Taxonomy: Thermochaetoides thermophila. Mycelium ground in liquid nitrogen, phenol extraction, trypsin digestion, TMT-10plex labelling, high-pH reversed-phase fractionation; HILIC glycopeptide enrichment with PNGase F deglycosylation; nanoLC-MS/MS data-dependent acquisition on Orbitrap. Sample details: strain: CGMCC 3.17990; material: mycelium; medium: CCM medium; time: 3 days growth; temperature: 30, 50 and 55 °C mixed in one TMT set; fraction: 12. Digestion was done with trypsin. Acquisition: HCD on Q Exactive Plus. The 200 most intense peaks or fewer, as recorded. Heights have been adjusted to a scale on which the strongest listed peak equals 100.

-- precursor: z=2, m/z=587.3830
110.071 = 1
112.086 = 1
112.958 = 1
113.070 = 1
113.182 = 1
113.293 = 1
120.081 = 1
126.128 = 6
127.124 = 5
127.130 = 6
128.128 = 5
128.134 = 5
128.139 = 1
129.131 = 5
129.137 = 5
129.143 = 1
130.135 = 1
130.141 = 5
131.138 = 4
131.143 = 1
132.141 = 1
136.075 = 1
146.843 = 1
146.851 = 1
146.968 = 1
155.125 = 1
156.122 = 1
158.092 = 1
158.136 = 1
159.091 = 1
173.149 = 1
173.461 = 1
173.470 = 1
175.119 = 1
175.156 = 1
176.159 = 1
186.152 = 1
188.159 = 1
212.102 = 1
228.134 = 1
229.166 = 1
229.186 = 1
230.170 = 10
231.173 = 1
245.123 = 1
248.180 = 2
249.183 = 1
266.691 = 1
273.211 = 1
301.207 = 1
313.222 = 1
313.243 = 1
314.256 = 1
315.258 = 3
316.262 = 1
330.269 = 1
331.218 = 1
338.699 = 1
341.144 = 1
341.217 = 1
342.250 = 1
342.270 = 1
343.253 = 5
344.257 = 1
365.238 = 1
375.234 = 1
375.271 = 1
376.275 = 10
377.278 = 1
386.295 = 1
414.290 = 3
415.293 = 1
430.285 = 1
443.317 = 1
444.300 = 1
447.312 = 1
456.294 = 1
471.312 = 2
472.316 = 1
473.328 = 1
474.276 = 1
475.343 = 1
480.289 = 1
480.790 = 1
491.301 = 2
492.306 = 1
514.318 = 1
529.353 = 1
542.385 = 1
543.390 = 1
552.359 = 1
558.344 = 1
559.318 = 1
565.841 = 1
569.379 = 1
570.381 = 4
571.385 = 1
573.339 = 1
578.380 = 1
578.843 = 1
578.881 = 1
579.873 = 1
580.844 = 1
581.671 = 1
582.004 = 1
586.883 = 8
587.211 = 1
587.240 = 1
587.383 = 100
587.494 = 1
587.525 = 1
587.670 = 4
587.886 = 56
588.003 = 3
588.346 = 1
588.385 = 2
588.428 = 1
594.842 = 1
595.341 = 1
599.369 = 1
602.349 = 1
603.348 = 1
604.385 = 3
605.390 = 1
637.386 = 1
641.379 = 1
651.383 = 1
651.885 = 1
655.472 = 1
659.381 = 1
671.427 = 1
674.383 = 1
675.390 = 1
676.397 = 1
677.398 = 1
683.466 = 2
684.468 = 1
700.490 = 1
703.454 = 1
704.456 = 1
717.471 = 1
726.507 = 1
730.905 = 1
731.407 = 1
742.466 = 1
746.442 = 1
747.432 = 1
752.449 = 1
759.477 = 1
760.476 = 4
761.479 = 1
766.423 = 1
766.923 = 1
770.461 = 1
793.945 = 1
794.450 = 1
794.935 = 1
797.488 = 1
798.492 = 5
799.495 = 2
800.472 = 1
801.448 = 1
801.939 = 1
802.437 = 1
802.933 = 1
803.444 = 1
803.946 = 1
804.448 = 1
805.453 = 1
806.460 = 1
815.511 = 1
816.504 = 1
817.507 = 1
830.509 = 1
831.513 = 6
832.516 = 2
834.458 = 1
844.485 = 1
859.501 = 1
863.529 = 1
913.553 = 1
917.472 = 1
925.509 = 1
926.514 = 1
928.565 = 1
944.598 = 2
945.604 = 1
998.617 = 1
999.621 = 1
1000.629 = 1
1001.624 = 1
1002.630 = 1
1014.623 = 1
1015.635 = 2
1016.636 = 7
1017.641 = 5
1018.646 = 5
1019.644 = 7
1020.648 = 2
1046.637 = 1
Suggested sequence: [TMT6plex]-LAGVIDK[TMT6plex]
Confidence in the match: almost certain
Competing matches: n/a
PTMs: a TMT 6/10/11-plex tag on the N-terminus and a TMT 6/10/11-plex tag on K7
Calculated mass: 1172.7535 Da
Error: -1.7 ppm
Intensity explained: 61%
Backbone bonds with an ion: 6 of 6
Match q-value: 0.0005
Taxon: Chaetomium thermophilum
Labelled peaks:
- y1, 376.28
- y2, 491.30
- y3, 604.39
- y4, 703.45
- y5, 760.48
- y6, 831.51
- b1, 343.25
- b2, 414.29
- b3, 471.31
- b4, 570.38
- b5, 683.47
- b6, 798.49
- y2-17, 474.28
- y5-18, 742.47
- a1, 315.26
- a2, 386.30
- a3, 443.32
- a4, 542.39
- a5, 655.47
- prec-18^2, 578.38
- prec^2, 587.38
- AGV internal, 228.13
- AGVI internal, 341.22
- intact tag, 230.17
- reporter, 126.13
- reporter, 127.12
- reporter, 127.13
- reporter, 128.13
- reporter, 128.13
- reporter, 128.14
- reporter, 129.13
- reporter, 129.14
- reporter, 129.14
- reporter, 130.14
- reporter, 130.14
- reporter, 131.14
- reporter, 131.14
- reporter 13C, 132.14
- intact tag 13C, 231.17
- a1 13C, 316.26
- b1 13C, 344.26
- y1 13C, 377.28
- b2 13C, 415.29
- b3 13C, 472.32
- y2 13C, 492.31
- a4 13C, 543.39
- b4 13C, 571.39
- prec-18^2 13C, 578.88
- y3 13C, 605.39
- b5 13C, 684.47
- y4 13C, 704.46
- y5 13C, 761.48
- b6 13C, 799.50
- y6 13C, 832.52
Looks chimeric with: [TMT6plex]-TLNLELSR, charge 2, m/z 587.85; its peaks: y1 175.12, y3 375.23, b2 444.30, b3 558.34, b4 671.43, y6 731.41, b5 800.47, y7 844.49, b6 913.55